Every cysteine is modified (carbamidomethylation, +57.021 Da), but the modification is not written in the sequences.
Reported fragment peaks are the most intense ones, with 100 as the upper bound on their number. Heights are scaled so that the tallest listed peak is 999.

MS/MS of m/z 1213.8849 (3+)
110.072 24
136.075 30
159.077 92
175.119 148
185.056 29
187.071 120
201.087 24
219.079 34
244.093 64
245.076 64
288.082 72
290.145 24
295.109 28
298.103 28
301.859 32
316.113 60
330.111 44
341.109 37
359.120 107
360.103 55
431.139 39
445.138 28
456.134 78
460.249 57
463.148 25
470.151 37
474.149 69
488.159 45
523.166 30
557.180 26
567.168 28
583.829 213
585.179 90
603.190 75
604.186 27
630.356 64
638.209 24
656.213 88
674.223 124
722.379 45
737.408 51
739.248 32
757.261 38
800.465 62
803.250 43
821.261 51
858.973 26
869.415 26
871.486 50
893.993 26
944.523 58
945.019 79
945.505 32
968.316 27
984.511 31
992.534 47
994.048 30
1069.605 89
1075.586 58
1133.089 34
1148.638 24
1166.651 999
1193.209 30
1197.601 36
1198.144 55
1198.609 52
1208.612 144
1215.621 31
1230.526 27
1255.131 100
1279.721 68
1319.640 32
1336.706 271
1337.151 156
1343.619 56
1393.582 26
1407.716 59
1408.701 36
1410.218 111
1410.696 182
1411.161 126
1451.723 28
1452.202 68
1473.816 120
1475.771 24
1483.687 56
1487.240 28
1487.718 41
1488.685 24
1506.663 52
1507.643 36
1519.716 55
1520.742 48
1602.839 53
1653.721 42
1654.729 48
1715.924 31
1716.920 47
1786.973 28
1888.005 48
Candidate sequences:
1) DAGDDEAM[Oxidation]FYDEDYVTALEHGLPPTAGLGIGIDR, confident
Modifications: oxidation on M8
Calculated monoisotopic mass: 3638.6359 Da
Mass error: -0.8 ppm
Bonds covered: 27 of 33
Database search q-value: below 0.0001
Precursor neutral mass: 3638.633 Da
Residues the ladder does not order: D1-A2, H20-G21, P24-T25, G27-L28, G29-I30, G31-I32
Assigned peaks: 175.119 y1 | 290.145 y2 | 460.249 y4 | 630.356 y6 | 800.465 y8 | 871.486 y9 | 1069.605 y11 | 1166.651 y12 | 583.829 y12²⁺ | 1279.721 y13 | 1473.816 y15 | 737.408 y15²⁺ | 1602.839 y16 | 1715.924 y17 | 1786.973 y18 | 893.993 y18²⁺ | 1888.005 y19 | 944.523 y19²⁺ | 994.048 y20²⁺ | 1075.586 y21²⁺ | 1133.089 y22²⁺ | 1197.601 y23²⁺ | 1255.131 y24²⁺ | 1410.218 y26²⁺ | 1483.687 y27²⁺ | 187.071 b2 | 244.093 b3 | 359.120 b4 | 474.149 b5 | 603.190 b6 | 674.223 b7 | 821.261 b8 | 968.316 b9 | 1148.638 y12-H2O | 1451.723 y27-CH4SO²⁺ | 341.109 b4-H2O | 456.134 b5-H2O | 585.179 b6-H2O | 656.213 b7-H2O | 757.261 b8-CH4SO | 803.250 b8-H2O | 159.077 a2 | 201.087 int(EA) | 219.079 int(AM[Oxidation]) | 245.076 int(DE) | 288.082 int(GDD) | 295.109 int(M[Oxidation]F) | 298.103 int(DEA-H2O) | 316.113 int(DEA) | 360.103 int(DDE) | 431.139 int(DDEA) | 463.148 int(DEAM[Oxidation]) | 523.166 int(YDED) | 110.072 immonium H | 136.075 immonium Y | 945.019 y19²⁺ M+1 | 1716.920 y17 M+1

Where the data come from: Cleaved with trypsin. Which instrument and fragmentation? Q Exactive and HCD.